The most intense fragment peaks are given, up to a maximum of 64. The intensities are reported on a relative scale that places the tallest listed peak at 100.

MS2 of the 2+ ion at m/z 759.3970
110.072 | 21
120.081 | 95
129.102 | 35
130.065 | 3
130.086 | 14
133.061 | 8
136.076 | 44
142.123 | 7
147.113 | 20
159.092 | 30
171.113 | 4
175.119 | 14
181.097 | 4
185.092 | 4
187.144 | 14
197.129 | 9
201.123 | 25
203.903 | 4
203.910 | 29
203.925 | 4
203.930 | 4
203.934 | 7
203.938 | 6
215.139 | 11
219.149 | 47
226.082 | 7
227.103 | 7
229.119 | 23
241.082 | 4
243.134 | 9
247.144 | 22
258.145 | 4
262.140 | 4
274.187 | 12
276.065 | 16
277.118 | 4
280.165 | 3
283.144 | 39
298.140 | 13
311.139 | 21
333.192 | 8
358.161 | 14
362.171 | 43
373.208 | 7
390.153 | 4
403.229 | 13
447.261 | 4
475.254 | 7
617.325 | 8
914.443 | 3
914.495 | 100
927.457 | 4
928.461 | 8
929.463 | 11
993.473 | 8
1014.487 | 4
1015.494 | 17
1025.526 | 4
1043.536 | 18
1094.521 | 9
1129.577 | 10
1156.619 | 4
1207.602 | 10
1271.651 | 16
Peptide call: FVDLEPTVVDEVR
Probability: 99%
PTMs: none
Molecular formula: C68H108N16O23
Matched intensity: 50%
Bond coverage: 8 of 12
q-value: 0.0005
Measured neutral mass: 1516.779 Da
Termini: one end was not made by the enzyme
Marked peaks: immonium F = 120.081, y1 = 175.119, internal TV = 201.123, internal LE-CO = 215.139, a2 = 219.149, internal EP = 227.103, internal DL = 229.119, internal LE = 243.134, b2 = 247.144, y2 = 274.187, internal DLE = 358.161, b3 = 362.171, y3 = 403.229, a4 = 447.261, b4 = 475.254, y5 = 617.325, y8 = 914.495, y9-H2O = 1025.526, y9 = 1043.536, y10 = 1156.619, y11 = 1271.651

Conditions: Protein cleavage by trypsin. Acquisition instrument: Q Exactive.